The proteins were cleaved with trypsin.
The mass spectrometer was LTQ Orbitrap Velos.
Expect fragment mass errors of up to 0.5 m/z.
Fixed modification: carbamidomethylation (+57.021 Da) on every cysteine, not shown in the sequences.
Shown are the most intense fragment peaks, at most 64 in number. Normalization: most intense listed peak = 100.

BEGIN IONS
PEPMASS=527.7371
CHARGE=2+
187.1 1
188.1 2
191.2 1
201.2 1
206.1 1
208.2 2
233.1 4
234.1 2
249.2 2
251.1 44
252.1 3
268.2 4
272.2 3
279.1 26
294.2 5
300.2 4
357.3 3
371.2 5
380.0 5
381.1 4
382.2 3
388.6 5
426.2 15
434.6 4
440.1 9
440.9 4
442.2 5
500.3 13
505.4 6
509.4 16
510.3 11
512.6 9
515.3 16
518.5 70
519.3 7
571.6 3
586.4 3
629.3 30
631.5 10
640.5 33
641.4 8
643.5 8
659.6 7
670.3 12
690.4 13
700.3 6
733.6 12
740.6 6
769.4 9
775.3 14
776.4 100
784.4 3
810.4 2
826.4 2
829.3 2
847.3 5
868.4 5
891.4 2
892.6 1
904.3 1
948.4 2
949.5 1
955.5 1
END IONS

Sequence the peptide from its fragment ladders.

Precursor m/z 527.7371 at 2+ works out to 1053.460 Da neutral mass.

y ions read from the C-terminal end; the starting point is water plus a proton (19.018):
y? 208.2: +189.2 = an unassigned stretch
y? 371.2: +163.0 = Y
y? 500.3: +129.1 = E
y? 629.3: +129.0 = E
y? 776.4: +147.1 = F
Between the last y ion and the whole peptide (MH+): 278.1 = a gap consistent with D + Y, or F + M, or M + M(+15.99)

b ladder from the N-terminus, baseline proton = 1.007:
b2 279.1: +278.1 = a gap consistent with D + Y, or F + M, or M + M(+15.99)
b3 426.2: +147.1 = F
b? 847.3: +421.1 = an unassigned stretch
b? 904.3: +57.0 = G
Last b -> MH+ - H2O (whole peptide): 132.2 = an unassigned stretch

That gives {278.1}FEEYG{132.2}; these steps do not settle the rest.

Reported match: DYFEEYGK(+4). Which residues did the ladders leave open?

The gap of 278.1 is DY, calculated 278.090.
The gap of 132.2 is K(+4), calculated 132.120.
Calculated mass 1053.459 Da; observed 1053.460 Da.

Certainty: firm, 99%
Labelled peaks: 208.2 (y2), 371.2 (y3), 500.3 (y4), 629.3 (y5), 776.4 (y6), 279.1 (b2), 426.2 (b3), 847.3 (b6), 904.3 (b7), 829.3 (b6-H2O), 251.1 (a2), 518.5 (prec-H2O++)